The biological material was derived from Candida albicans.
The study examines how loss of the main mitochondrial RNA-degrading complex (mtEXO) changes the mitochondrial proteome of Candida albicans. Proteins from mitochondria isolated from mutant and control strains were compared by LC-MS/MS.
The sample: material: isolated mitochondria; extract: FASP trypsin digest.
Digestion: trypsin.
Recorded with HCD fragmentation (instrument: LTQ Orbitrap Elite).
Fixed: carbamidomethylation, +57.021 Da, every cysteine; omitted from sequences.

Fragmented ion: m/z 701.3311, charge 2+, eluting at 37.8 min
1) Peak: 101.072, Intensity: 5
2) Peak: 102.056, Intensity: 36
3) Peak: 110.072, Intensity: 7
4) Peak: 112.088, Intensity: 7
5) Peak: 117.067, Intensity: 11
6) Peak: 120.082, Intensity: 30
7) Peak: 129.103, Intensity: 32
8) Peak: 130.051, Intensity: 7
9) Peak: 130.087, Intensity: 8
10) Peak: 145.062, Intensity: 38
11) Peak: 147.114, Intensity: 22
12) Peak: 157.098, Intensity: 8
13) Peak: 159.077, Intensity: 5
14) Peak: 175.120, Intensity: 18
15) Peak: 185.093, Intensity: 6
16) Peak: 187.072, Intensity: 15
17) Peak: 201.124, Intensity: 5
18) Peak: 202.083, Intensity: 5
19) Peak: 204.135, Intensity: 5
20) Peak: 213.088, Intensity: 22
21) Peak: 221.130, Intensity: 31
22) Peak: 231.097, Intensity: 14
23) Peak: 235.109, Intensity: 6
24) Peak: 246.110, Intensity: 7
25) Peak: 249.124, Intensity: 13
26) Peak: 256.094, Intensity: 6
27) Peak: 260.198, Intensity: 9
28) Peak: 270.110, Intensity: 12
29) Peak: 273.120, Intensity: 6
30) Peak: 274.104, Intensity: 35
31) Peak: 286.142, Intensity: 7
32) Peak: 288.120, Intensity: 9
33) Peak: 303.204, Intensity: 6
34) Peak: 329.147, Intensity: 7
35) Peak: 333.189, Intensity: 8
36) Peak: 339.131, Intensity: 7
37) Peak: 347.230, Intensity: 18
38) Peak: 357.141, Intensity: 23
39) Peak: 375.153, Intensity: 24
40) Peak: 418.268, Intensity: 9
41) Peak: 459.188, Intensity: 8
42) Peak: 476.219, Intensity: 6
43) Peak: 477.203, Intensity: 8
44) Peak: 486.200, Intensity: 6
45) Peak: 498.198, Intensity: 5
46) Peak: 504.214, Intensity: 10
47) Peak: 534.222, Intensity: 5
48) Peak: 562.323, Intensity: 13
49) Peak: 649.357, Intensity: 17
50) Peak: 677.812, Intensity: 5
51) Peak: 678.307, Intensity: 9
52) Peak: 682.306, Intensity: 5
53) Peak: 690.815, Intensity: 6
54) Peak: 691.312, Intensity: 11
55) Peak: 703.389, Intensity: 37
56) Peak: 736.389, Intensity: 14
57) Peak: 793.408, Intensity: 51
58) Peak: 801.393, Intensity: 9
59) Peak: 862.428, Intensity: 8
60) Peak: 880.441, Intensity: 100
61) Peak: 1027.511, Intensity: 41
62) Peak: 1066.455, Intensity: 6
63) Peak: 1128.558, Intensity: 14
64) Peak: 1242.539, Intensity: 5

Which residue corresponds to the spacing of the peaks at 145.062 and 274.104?
gap=129.042; residue=glutamate (E); residue mass=129.043

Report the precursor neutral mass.
It comes to 1400.648 Da, via (m/z − 1.00728) × 2.

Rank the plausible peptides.
SGETFSGSSGSASIK
Match probability: 0.99

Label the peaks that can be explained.
147.114 [y1] | 260.198 [y2] | 347.230 [y3] | 418.268 [y4] | 562.323 [y6] | 649.357 [y7] | 736.389 [y8] | 793.408 [y9] | 880.441 [y10] | 1027.511 [y11] | 1128.558 [y12] | 145.062 [b2] | 274.104 [b3] | 375.153 [b4] | 129.103 [y1-H2O] | 130.087 [y1-NH3] | 862.428 [y10-H2O] | 256.094 [b3-H2O] | 357.141 [b4-H2O] | 504.214 [b5-H2O] | 117.067 [a2] | 246.110 [a3] | 159.077 [internal SA] | 187.072 [internal GE] | 201.124 [internal SI] | 213.088 [internal ET-H2O] | 221.130 [internal TF-CO] | 231.097 [internal ET] | 235.109 [internal FS] | 249.124 [internal TF] | 270.110 [internal GET-H2O] | 288.120 [internal GET] | 102.056 [imm E] | 120.082 [imm F]

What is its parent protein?
Cell wall synthesis protein KRE9 (KRE9, O74226), residues 30 to 44.

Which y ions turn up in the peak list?
y1, y2, y3, y4, y6, y7, y8, y9, y10, y11 and y12.